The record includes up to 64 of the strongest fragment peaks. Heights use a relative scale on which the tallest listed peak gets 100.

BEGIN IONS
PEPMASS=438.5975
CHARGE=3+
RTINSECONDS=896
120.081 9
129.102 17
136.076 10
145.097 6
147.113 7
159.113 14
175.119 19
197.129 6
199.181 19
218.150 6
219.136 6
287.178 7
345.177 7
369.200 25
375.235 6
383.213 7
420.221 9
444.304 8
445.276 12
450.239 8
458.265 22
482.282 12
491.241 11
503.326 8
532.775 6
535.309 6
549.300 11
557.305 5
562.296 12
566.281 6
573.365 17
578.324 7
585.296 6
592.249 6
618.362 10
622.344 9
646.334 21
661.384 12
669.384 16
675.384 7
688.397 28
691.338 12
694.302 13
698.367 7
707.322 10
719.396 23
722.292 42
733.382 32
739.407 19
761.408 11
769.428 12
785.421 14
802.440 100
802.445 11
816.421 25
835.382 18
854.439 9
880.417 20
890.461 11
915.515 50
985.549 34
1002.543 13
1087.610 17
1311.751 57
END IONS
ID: LLTAINDKVQAK (99%)
Molecular formula: C58H104N16O18
Theoretical neutral mass: 1312.7715 Da
Mass error: -0.6 ppm
Intensity explained: 31%
Bonds covered: 8 of 11
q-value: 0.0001
Species: Chlamydomonas reinhardtii
Labelled peaks: y7 at 802.440; y8 at 915.515; y6 at 688.397; y8²⁺ at 458.265; a2 at 199.181; y10 at 1087.610; y1-H2O at 129.102; y5 at 573.365; y7-NH3 at 785.421; y4 at 445.276; y1 at 147.113; y10-H2O²⁺ at 535.309; y2 at 218.150

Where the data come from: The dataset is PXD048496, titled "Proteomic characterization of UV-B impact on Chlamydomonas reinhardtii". The biological material was derived from Chlamydomonas reinhardtii. Sample conditions: material: cells, membrane-enriched pellet; treatment: control (UV-B blocked); time: 16 h; medium: High Salt Medium. Protease: trypsin. The experiment used Q Exactive HF as its mass spectrometer.